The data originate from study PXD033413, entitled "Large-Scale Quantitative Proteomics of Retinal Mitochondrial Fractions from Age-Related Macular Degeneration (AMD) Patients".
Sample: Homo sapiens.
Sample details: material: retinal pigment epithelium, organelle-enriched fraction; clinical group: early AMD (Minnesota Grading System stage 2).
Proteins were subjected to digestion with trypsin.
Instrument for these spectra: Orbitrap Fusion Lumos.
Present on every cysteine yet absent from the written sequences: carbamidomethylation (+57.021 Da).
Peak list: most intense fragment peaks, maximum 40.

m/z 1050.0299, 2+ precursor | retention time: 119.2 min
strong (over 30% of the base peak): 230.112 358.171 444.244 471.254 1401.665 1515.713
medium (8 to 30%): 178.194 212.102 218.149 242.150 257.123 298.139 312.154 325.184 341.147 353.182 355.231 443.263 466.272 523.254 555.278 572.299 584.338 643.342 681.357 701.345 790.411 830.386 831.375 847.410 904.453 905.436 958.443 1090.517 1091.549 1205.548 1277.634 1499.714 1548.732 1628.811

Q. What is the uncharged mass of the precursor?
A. Take the m/z, subtract 1.00728, multiply what remains by 2, and you get 2098.045 Da.

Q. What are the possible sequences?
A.
- TQQLLNPVDWNFAQPEAK [99%]

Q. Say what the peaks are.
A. 212.102 b2-H2O; 218.149 y2; 230.112 b2; 242.150 int QL; 257.123 int QQ; 298.139 int PEA; 312.154 int PVD; 325.184 int LNP; 341.147 b3-NH3; 355.231 int QLL; 358.171 b3; 444.244 y4; 471.254 b4; 555.278 y5-NH3; 572.299 y5; 584.338 b5; 643.342 y6; 681.357 b6-NH3; 701.345 y12(2+); 790.411 y7; 904.453 y8; 1090.517 y9; 1205.548 y10; 1401.665 y12; 1515.713 y13; 1628.811 y14

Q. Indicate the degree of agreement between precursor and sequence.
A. Error in ppm: -1.5 (calculated m/z 1050.0315).